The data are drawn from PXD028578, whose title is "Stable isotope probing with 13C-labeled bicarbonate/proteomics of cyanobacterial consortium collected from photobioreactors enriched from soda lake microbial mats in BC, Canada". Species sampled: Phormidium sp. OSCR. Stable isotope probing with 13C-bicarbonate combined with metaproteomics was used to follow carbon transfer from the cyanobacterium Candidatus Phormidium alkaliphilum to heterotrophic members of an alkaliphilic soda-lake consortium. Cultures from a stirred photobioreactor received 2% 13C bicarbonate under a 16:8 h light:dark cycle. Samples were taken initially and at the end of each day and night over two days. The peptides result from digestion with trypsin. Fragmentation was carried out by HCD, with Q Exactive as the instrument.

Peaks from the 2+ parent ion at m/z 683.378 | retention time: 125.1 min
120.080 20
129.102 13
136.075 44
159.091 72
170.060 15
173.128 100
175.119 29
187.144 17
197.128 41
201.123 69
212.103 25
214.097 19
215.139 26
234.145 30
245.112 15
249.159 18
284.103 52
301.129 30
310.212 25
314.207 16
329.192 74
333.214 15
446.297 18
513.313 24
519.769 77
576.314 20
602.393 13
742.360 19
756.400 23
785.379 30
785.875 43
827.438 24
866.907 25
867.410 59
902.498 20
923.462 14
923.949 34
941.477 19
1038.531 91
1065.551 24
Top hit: LTLPNANEALPGR (almost certain)
Mods: none
Molecular formula: C59H100N18O19
Monoisotopic mass: 1364.7412 Da
Cleavages seen: 8 of 12
Measured neutral mass: 1364.741 Da
Stretches of unproven order: L1-T2, N7-E8, A9-L10, P11-G12
Interpreted peaks:
120.080 20 unassigned
129.102 13 unassigned
136.075 44 unassigned
159.091 72 unassigned
170.060 15 unassigned
173.128 100 unassigned
175.119 29 y1
187.144 17 a2
197.128 41 b2-H2O
201.123 69 unassigned
212.103 25 unassigned
214.097 19 unassigned
215.139 26 b2
234.145 30 unassigned
245.112 15 unassigned
249.159 18 unassigned
284.103 52 unassigned
301.129 30 unassigned
310.212 25 b3-H2O
314.207 16 unassigned
329.192 74 y3
333.214 15 unassigned
446.297 18 unassigned
513.313 24 y5
519.769 77 y10^2
576.314 20 y11^2
602.393 13 unassigned
742.360 19 unassigned
756.400 23 y7
785.379 30 unassigned
785.875 43 unassigned
827.438 24 y8
866.907 25 unassigned
867.410 59 unassigned
902.498 20 unassigned
923.462 14 y9-H2O
923.949 34 unassigned
941.477 19 y9
1038.531 91 y10
1065.551 24 unassigned